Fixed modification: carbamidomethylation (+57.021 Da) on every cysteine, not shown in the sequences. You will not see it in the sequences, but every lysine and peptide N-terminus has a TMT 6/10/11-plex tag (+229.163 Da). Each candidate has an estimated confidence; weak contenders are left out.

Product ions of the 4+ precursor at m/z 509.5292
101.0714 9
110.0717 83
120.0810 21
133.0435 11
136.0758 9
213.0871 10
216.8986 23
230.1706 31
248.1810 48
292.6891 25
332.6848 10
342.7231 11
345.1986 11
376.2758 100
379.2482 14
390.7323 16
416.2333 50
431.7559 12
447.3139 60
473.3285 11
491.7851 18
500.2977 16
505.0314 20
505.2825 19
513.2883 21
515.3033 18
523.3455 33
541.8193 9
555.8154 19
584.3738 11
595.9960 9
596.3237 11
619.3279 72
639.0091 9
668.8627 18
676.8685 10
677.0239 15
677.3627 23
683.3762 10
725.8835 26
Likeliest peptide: QAVRPSNQQNCFK
Certainty: 99%
Modified residues: only the fixed ones
Cleavages seen: 6 of 12
Protein: Thrombospondin type-1 domain-containing protein 7A (Thsd7a, F1MA97)
Taxon: Rattus norvegicus
Neutral mass: 2034.088 Da
Interpreted peaks:
101.0714 imm. Q
120.0810 imm. F
133.0435 imm. C(cam)
230.1706 intact tag
342.7231 b4++
376.2758 y1
491.7851 b7++
505.0314 precursor-H2O++++
505.2825 precursor-H2O++++ M+1
523.3455 y2
555.8154 b8++
676.8685 b10++
683.3762 y3

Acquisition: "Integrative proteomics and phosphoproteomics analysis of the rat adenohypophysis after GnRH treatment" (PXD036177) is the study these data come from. Sample from Rattus norvegicus. Conditions of this sample: material: adenohypophysis; multiplexed conditions: negative control and GnRH (gonadorelin) treated. For digestion, trypsin was used. Fragmentation was carried out by HCD, with Q Exactive HF as the instrument.